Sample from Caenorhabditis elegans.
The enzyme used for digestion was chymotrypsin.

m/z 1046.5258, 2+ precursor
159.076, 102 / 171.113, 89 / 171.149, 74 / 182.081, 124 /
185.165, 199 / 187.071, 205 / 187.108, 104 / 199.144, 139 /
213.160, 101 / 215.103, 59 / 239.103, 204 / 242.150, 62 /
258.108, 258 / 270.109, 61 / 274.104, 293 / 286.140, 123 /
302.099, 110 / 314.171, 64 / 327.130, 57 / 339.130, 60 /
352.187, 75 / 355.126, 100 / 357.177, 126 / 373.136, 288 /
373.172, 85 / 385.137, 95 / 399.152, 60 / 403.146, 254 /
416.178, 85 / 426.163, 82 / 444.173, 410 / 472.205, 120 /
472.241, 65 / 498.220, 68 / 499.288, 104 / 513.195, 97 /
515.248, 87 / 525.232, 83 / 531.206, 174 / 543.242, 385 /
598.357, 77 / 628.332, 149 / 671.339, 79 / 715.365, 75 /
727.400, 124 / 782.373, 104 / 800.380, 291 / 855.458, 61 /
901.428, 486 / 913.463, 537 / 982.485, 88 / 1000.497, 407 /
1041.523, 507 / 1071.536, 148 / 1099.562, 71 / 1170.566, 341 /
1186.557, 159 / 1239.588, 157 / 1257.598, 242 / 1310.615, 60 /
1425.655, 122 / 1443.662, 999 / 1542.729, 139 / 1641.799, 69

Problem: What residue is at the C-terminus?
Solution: Y, that is, tyrosine.

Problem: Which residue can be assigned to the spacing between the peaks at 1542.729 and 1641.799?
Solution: The spacing comes out at 99.070. That corresponds to valine (V), residue mass 99.068.

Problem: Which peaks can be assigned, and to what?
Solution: 182.08: y1 +Y, 239.10: y2 +G, 352.19: y3 +I, 187.07: b2 +AD, 258.11: b3 +A, 373.14: b4 +D, 444.17: b5 +A, 543.24: b6 +V, 671.34: b7 +K, 800.38: b8 +E, 913.46: b9 +L, 1041.52: b10 +Q, 1170.57: b11 +E, 1257.60: b12 +S, 1443.66: b14 +AD, 1542.73: b15 +V, 1641.80: b16 +V, 355.13: b4-H2O, 426.16: b5-H2O, 525.23: b6-H2O, 782.37: b8-H2O, 1239.59: b12-H2O, 1310.62: b13-H2O, 1425.66: b14-H2O, 159.08: a2, 416.18: a5, 515.25: a6, 171.11: int. AV, 171.15: int. VV-CO, 185.17: int. VI-CO, 187.11: int. DV-CO, 199.14: int. VV, 213.16: int. VI, 215.10: int. DV, 242.15: int. LQ, 274.10: int. SAD, 286.14: int. DAV, 302.10: int. DAD, 314.17: int. DVV, 357.18: int. ADAV, 373.17: int. SADV, 403.15: int. ESAD, 499.29: int. KELQ

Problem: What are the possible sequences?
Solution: ADADAVKELQESADVVVIGY
Confidence in the match: 99%